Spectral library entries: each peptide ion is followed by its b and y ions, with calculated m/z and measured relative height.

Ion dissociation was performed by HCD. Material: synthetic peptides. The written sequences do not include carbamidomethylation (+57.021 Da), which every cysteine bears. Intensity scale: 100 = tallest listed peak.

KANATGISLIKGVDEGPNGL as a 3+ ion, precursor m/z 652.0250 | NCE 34
132.102 -> 100 y1
189.123 -> 92 y2
200.139 -> 14 b2
303.166 -> 7 y3
314.182 -> 12 b3
372.206 -> 14 b8²⁺
385.219 -> 25 b4
400.219 -> 58 y4
457.241 -> 38 y5
543.289 -> 43 b6
577.848 -> 38 b12²⁺
586.283 -> 47 y6
627.382 -> 30 b13²⁺
656.373 -> 76 b7
684.896 -> 75 b14²⁺
743.405 -> 52 b8
749.417 -> 9 b15²⁺
777.928 -> 49 b16²⁺
826.454 -> 7 b17²⁺
856.489 -> 70 b9
883.476 -> 26 b18²⁺
913.486 -> 8 y19²⁺
969.573 -> 92 b10
985.495 -> 8 y10

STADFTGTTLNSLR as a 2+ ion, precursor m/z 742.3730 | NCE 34
175.119 -> 19 y1
189.087 -> 44 b2
260.124 -> 7 b3
288.203 -> 6 y2
375.151 -> 38 b4
375.235 -> 11 y3
402.732 -> 1 y7²⁺
489.278 -> 19 y4
522.219 -> 4 b5
555.301 -> 1 y10²⁺
602.362 -> 17 y5
623.267 -> 2 b6
680.289 -> 1 b7
703.410 -> 26 y6
804.457 -> 22 y7
861.479 -> 100 y8
962.527 -> 94 y9
1109.595 -> 36 y10
1224.622 -> 27 y11
1295.659 -> 14 y12

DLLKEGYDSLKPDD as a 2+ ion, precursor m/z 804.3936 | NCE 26
229.118 -> 18 b2
249.072 -> 2 y2
342.202 -> 8 b3
346.124 -> 100 y3
470.297 -> 3 b4
474.219 -> 14 y4
511.245 -> 1 b9²⁺
567.787 -> 1 b10²⁺
587.304 -> 1 y5
599.340 -> 10 b5
631.835 -> 1 b11²⁺
633.796 -> 16 y11²⁺
656.361 -> 3 b6
674.336 -> 7 y6
680.361 -> 3 b12²⁺
690.338 -> 12 y12²⁺
737.875 -> 12 b13²⁺
746.880 -> 8 y13²⁺
789.362 -> 3 y7
819.425 -> 3 b7
934.452 -> 7 b8
952.426 -> 2 y8
1009.447 -> 10 y9
1021.484 -> 2 b9
1134.568 -> 11 b10
1138.490 -> 12 y10
1262.663 -> 29 b11
1266.585 -> 5 y11
1379.669 -> 1 y12

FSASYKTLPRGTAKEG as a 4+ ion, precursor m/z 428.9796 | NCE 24
205.082 -> 1 y2
235.108 -> 4 b2
386.559 -> 1 y11³⁺
393.177 -> 1 b4
404.214 -> 1 y4
408.222 -> 5 y8²⁺
440.914 -> 1 y12³⁺
464.764 -> 2 y9²⁺
469.925 -> 7 y13³⁺
493.604 -> 32 y14³⁺
498.263 -> 1 b9²⁺
503.612 -> 1 b14³⁺
505.262 -> 1 y5
515.288 -> 9 y10²⁺
522.614 -> 100 y15³⁺
562.283 -> 1 y6
579.336 -> 2 y11²⁺
660.867 -> 1 y12²⁺
690.867 -> 1 b13²⁺
704.383 -> 2 y13²⁺
815.437 -> 1 y8

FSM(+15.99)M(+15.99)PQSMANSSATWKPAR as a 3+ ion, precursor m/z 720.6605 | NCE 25
175.119 -> 9 y1
235.108 -> 5 b2
343.209 -> 19 y3
382.143 -> 25 b3
415.238 -> 5 y7²⁺
471.304 -> 11 y4
529.179 -> 24 b4
594.810 -> 7 y11²⁺
657.383 -> 8 y5
660.330 -> 13 y12²⁺
703.846 -> 15 y13²⁺
758.431 -> 5 y6
767.875 -> 7 y14²⁺
816.402 -> 100 y15²⁺
829.468 -> 6 y7
889.919 -> 14 y16²⁺
916.500 -> 9 y8
963.437 -> 23 y17²⁺
1188.612 -> 5 y11

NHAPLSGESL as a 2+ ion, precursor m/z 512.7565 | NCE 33
110.071 -> 4 immonium H
132.102 -> 44 y1
219.134 -> 85 y2
252.109 -> 53 b2
310.661 -> 1 b6²⁺
323.146 -> 100 b3
339.172 -> 2 b7²⁺
403.693 -> 2 b8²⁺
420.199 -> 4 b4
447.209 -> 4 b9²⁺
492.230 -> 2 y5
533.283 -> 23 b5
620.315 -> 13 b6
677.337 -> 25 b7
806.379 -> 42 b8
893.411 -> 11 b9

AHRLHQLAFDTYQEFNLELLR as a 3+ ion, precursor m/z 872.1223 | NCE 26
175.119 -> 14 y1
288.203 -> 9 y2
372.207 -> 34 b6²⁺
401.287 -> 19 y3
428.749 -> 27 b7²⁺
464.267 -> 85 b8²⁺
530.330 -> 25 y4
537.801 -> 36 b9²⁺
581.317 -> 5 y9²⁺
595.315 -> 100 b10²⁺
615.347 -> 30 b5
643.414 -> 17 y5
645.839 -> 40 b11²⁺
713.372 -> 28 y11²⁺
727.370 -> 54 b12²⁺
743.406 -> 16 b6
757.457 -> 31 y6
791.400 -> 80 b13²⁺
844.420 -> 20 y13²⁺
855.921 -> 87 b14²⁺
904.525 -> 60 y7
927.527 -> 21 b8
929.455 -> 23 b15²⁺
986.477 -> 27 b16²⁺
1033.568 -> 73 y8
1043.019 -> 6 b17²⁺
1107.540 -> 16 b18²⁺
1161.626 -> 66 y9
1189.623 -> 14 b10
1220.624 -> 14 b20²⁺
1290.670 -> 5 b11
1324.690 -> 25 y10
1425.737 -> 23 y11
1540.764 -> 7 y12

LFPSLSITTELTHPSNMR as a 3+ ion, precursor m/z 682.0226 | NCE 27
261.160 -> 14 b2
604.287 -> 16 y5
643.812 -> 14 y11²⁺
700.354 -> 10 y12²⁺
743.870 -> 26 y13²⁺
800.412 -> 18 y14²⁺
843.928 -> 23 y15²⁺
892.454 -> 100 y16²⁺
1286.616 -> 6 y11

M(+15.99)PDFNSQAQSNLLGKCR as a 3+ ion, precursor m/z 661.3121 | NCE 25
175.119 -> 12 y1
245.095 -> 39 b2
260.637 -> 7 y4²⁺
317.179 -> 16 y5²⁺
335.150 -> 14 y2
360.122 -> 18 b3
373.721 -> 10 y6²⁺
430.742 -> 6 y7²⁺
463.245 -> 5 y3
474.258 -> 31 y8²⁺
507.191 -> 17 b4
520.266 -> 64 y4
538.287 -> 34 y9²⁺
573.806 -> 82 y10²⁺
621.234 -> 13 b5
633.350 -> 70 y5
637.835 -> 31 y11²⁺
681.351 -> 100 y12²⁺
708.266 -> 7 b6
738.373 -> 90 y13²⁺
746.434 -> 15 y6
811.907 -> 73 y14²⁺
836.324 -> 16 b7
860.477 -> 16 y7
869.420 -> 100 y15²⁺
907.361 -> 12 b8
917.947 -> 89 y16²⁺
947.509 -> 30 y8
1035.420 -> 3 b9
1075.568 -> 8 y9
1146.605 -> 7 y10
1236.495 -> 6 b11
1349.579 -> 3 b12

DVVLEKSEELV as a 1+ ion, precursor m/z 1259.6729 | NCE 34
118.086 -> 1 y1
215.103 -> 41 b2
231.170 -> 1 y2
314.171 -> 100 b3
427.255 -> 38 b4
556.298 -> 21 b5
684.393 -> 4 b6
704.383 -> 21 y6
771.425 -> 20 b7
833.425 -> 6 y7
900.467 -> 10 b8
946.509 -> 5 y8
1029.510 -> 12 b9
1045.578 -> 2 y9
1142.594 -> 5 b10

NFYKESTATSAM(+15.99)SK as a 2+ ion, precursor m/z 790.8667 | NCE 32
147.113 -> 11 y1
234.145 -> 22 y2
262.119 -> 100 b2
381.180 -> 21 y3
425.182 -> 85 b3
452.217 -> 15 y4
539.249 -> 27 y5
578.779 -> 42 y11²⁺
640.297 -> 28 y6
660.311 -> 49 y12²⁺
682.320 -> 36 b5
711.334 -> 29 y7
733.845 -> 21 y13²⁺
769.352 -> 12 b6
812.382 -> 27 y8
899.414 -> 78 y9
1028.456 -> 100 y10
1156.551 -> 65 y11
1319.615 -> 26 y12

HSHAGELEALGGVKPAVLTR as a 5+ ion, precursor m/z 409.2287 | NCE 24
175.119 -> 6 y1
195.129 -> 3 y3²⁺
276.167 -> 7 y2
310.133 -> 15 b6²⁺
366.675 -> 25 b7²⁺
389.251 -> 16 y3
392.756 -> 9 y7²⁺
431.196 -> 63 b8²⁺
466.715 -> 57 b9²⁺
470.801 -> 7 y9²⁺
488.319 -> 3 y4
499.311 -> 100 y10²⁺
518.939 -> 2 b16³⁺
555.853 -> 11 y11²⁺
591.372 -> 4 y12²⁺
619.258 -> 12 b6
656.409 -> 46 y6
732.342 -> 6 b7
861.385 -> 7 b8
932.422 -> 3 b9

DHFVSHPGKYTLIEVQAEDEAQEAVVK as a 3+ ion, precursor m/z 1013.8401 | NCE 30
147.113 -> 24 y1
246.181 -> 25 y2
253.093 -> 100 b2
345.250 -> 9 y3
400.162 -> 78 b3
416.287 -> 11 y4
499.230 -> 39 b4
545.329 -> 18 y5
586.262 -> 27 b5
673.388 -> 10 y6
691.846 -> 27 b12²⁺
723.321 -> 39 b6
744.425 -> 28 y7
748.388 -> 36 b13²⁺
812.910 -> 44 b14²⁺
862.444 -> 44 b15²⁺
873.468 -> 27 y8
926.473 -> 24 b16²⁺
961.992 -> 18 b17²⁺
988.495 -> 27 y9
1005.490 -> 25 b9
1117.537 -> 48 y10
1188.574 -> 71 y11
1316.633 -> 36 y12
1415.701 -> 12 y13
1544.744 -> 11 y14